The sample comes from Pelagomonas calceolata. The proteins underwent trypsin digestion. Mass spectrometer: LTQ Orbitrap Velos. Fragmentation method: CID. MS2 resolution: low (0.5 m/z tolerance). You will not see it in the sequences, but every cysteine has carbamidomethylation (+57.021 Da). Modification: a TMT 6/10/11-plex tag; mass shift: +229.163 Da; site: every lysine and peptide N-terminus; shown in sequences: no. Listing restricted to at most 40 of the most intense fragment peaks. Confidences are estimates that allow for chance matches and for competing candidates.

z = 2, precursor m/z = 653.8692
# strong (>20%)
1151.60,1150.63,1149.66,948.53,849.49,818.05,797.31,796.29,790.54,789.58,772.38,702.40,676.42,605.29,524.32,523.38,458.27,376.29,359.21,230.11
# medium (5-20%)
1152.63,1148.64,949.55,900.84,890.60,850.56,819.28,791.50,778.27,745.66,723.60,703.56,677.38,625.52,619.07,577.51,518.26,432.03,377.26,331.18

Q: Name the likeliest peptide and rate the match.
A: EVFAITGQGR - 99%

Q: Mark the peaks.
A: 331.18 (a1), 359.21 (b1), 458.27 (b2), 518.26 (y5), 577.51 (a3), 605.29 (b3), 676.42 (b4), 677.38 (b4 M+1), 702.40 (y7), 789.58 (b5), 790.54 (b5 M+1), 849.49 (y8), 850.56 (y8 M+1), 890.60 (b6), 948.53 (y9), 949.55 (y9 M+1)

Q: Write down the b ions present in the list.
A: b1, b2, b3, b4, b5 and b6.

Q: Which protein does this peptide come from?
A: EGF-like domain-containing protein (PECAL_6P09450, A0A8J2T2U4), residues 545 to 554.

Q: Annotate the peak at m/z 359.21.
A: The ion b1 accounts for m/z 359.21: the first residue (E), charge 1+.

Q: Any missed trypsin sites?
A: No, none.